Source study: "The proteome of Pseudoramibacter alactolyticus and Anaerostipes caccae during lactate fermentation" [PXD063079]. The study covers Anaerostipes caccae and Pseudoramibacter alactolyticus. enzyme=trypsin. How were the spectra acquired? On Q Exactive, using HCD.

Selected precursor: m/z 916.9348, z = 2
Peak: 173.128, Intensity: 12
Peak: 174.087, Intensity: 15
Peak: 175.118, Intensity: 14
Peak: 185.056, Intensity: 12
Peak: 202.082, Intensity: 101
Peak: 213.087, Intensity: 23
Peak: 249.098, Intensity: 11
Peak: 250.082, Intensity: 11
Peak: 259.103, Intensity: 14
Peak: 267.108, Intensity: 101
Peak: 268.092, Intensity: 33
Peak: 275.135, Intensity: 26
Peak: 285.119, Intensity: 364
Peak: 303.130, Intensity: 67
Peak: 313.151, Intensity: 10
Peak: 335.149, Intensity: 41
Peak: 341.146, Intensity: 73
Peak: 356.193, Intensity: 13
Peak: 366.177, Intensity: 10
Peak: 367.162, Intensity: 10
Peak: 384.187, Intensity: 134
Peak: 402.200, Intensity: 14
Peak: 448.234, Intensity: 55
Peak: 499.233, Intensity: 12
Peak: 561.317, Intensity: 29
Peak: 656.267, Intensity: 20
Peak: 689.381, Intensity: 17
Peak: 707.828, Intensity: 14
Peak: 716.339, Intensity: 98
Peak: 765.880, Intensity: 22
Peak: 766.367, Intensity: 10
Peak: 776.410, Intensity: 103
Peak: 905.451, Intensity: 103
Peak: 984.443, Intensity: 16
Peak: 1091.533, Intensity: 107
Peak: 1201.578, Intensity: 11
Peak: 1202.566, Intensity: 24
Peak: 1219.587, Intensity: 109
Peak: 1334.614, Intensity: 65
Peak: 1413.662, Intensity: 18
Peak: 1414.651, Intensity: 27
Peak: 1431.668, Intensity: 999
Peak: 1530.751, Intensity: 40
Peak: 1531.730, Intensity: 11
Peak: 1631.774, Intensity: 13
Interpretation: NSTVPDQWESQILC[+57.0215]R, 99%
Molecular formula: C77H121N23O27S | Theoretical neutral mass: 1831.8523 Da | Intensity explained: 91% | Protein: Uncharacterized protein (ANACAC_01344, B0MCQ2) | Species: Anaerostipes caccae | Neutral mass: 1831.855 Da
Ions assigned: 174.087 -> a2, 175.118 -> y1, 185.056 -> b2-NH3, 202.082 -> b2, 213.087 -> internal PD, 275.135 -> a3, 285.119 -> b3-H2O, 303.130 -> b3, 335.149 -> y2, 341.146 -> internal PDQ, 384.187 -> b4-H2O, 402.200 -> b4, 448.234 -> y3, 561.317 -> y4, 656.267 -> internal PDQWE, 689.381 -> y5, 707.828 -> y11-NH3^2+, 716.339 -> y11^2+, 765.880 -> y12^2+, 776.410 -> y6, 905.451 -> y7, 1091.533 -> y8, 1201.578 -> y9-H2O, 1202.566 -> y9-NH3, 1219.587 -> y9, 1334.614 -> y10, 1413.662 -> y11-H2O, 1414.651 -> y11-NH3, 1431.668 -> y11, 1530.751 -> y12, 1631.774 -> y13